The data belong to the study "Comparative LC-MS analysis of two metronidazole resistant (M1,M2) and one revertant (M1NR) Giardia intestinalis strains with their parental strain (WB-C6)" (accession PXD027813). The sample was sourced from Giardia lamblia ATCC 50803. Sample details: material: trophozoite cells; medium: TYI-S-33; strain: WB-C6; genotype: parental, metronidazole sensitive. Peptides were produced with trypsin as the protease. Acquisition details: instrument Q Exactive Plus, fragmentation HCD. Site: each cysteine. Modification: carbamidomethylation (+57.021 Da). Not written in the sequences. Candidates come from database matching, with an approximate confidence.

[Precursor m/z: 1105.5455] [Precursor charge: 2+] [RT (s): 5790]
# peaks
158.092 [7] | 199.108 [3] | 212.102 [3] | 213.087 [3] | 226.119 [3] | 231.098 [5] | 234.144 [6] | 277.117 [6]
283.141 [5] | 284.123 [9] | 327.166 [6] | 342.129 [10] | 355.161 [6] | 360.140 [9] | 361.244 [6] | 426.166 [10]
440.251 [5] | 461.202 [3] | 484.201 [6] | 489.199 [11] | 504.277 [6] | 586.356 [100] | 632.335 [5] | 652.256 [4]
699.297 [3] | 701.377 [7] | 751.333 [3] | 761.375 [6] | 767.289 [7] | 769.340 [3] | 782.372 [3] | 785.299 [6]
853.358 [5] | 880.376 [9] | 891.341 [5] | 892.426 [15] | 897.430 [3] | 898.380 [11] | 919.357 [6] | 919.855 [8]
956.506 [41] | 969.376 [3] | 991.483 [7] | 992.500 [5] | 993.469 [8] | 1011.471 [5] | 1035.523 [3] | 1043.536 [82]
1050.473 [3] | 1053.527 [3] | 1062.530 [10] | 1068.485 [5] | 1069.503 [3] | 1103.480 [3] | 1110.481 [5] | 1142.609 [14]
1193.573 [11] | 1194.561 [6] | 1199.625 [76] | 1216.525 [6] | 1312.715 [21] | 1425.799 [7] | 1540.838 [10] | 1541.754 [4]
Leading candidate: ETEFYDLLGVSPSADPQTIK
Certainty: 0.99
Modifications: none | Calculated monoisotopic mass: 2209.0790 Da | Share of listed intensity explained: 74% | Backbone bonds with an ion: 12 of 19 | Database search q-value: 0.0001 | Organism: Giardia intestinalis
Explained peaks: 213.087 b2-H2O, 226.119 int(PQ), 231.098 b2, 277.117 int(EF), 284.123 int(ADP), 327.166 int(PQT), 342.129 b3-H2O, 360.140 b3, 361.244 y3, 426.166 int(FYD), 440.251 int(PQTI), 489.199 b4-H2O, 586.356 y5, 652.256 b5-H2O, 701.377 y6, 767.289 b6-H2O, 785.299 b6, 880.376 b7-H2O, 898.380 b7, 956.506 y9, 993.469 b8-H2O, 1011.471 b8, 1043.536 y10, 1050.473 b9-H2O, 1068.485 b9, 1142.609 y11, 1199.625 y12, 1312.715 y13, 1425.799 y14, 1540.838 y15